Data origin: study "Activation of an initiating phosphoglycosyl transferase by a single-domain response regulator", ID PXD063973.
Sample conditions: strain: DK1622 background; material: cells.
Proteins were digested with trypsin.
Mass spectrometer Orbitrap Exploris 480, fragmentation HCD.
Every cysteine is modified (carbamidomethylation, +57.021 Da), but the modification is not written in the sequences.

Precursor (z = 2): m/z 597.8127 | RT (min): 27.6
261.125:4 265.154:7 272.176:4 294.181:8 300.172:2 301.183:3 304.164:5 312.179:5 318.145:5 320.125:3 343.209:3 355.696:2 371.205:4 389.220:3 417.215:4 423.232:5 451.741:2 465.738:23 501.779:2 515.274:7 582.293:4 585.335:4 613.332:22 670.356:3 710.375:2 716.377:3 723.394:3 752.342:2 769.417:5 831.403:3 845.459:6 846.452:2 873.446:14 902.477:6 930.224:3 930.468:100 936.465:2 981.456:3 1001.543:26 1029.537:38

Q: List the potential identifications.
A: VDRIEPYGVF
Match probability: 99%

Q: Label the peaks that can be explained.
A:
261.125: int(PY)
265.154: y2
304.164: y3-18
318.145: int(PYG)
343.209: a3
355.696: b6^2
371.205: b3
417.215: int(PYGV)
465.738: b8^2
515.274: b9^2
582.293: y5
585.335: a5
613.332: b5
873.446: b7
902.477: a8
930.468: b8
1001.543: a9
1029.537: b9

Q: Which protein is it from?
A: Ribosomal protein S1 family protein (MXAN_3559, Q1D6H1), residues 448 to 457.

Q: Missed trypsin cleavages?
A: The sequence shows 1: after R3.